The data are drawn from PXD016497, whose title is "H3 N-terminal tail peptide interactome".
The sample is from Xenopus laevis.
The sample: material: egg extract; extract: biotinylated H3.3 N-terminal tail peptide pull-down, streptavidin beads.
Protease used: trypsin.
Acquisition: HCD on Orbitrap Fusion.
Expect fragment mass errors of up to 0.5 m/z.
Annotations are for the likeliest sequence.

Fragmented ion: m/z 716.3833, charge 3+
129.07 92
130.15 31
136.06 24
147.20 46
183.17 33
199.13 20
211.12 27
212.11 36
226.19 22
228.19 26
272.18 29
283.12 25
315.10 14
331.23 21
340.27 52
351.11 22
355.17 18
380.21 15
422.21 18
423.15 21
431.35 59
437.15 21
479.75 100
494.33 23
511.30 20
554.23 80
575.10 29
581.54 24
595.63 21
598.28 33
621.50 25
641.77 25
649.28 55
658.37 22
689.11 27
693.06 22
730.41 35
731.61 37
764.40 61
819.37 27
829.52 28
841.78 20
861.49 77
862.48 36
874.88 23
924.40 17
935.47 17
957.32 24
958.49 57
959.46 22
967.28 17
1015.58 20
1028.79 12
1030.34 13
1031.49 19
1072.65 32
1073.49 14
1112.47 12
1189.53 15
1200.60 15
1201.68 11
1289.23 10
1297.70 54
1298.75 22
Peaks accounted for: 272.18 [y2 +PR], 554.23 [y5 +PGQ], 764.40 [y7 +PL], 861.49 [y8 +P], 431.35 [y8++], 958.49 [y9 +P], 479.75 [y9++], 1015.58 [y10 +G], 1072.65 [y11 +G], 1200.60 [y13 +GA], 1297.70 [y14 +P], 819.37 [y17++ +PNQ], 511.30 [b6], 1189.53 [b14], 595.63 [b14++], 212.11 [b3-H2O], 422.21 [b5-H2O], 649.28 [y14++ or y6-H2O], 862.48 [y8 iso1], 1073.49 [y11 iso1], 1201.68 [y13 iso1], 1298.75 [y14 iso1]
Rank 1: ASAPLAPNQPGAGGPPPLPGQPR (very high, 99%)
Error: -0.1 ppm; Explained intensity: 45%; Bond coverage: 10 of 22; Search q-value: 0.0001; From protein: YLP motif-containing protein 1 (ylpm1.L, A0A1L8F978); Location: 1342-1364; Organism: Xenopus laevis